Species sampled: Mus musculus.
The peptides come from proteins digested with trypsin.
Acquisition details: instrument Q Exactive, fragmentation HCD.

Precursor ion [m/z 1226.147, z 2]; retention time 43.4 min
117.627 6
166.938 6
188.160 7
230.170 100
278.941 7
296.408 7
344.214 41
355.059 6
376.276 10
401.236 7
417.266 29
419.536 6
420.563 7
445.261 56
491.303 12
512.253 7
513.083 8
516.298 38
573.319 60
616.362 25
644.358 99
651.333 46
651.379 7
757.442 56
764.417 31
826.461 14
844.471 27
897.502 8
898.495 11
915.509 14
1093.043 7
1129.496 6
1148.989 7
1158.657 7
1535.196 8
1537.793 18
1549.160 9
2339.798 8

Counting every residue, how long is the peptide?
The peptide is 20 residues long.

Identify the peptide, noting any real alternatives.
  (tmt)-NTAGAISAPSESTGTIIC(cam)K(tmt)D [0.99]

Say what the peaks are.
* 491.303 = y2+
* 651.333 = y3+
* 764.417 = y4+
* 344.214 = b1+
* 445.261 = b2+
* 516.298 = b3+
* 573.319 = b4+
* 644.358 = b5+
* 757.442 = b6+
* 844.471 = b7+
* 915.509 = b8+
* 826.461 = b7-H2O+
* 897.502 = b8-H2O+
* 417.266 = a2+
* 616.362 = a5+
* 230.170 = tag ion

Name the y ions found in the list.
y2, y3 and y4.

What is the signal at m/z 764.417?
What appears at m/z 764.417 is y4+, namely the last 4 residues (ICKD), charge 1+.

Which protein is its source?
Titin (Ttn, A2ASS6), residues 22141 to 22160.

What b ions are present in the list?
b1, b2, b3, b4, b5, b6, b7 and b8.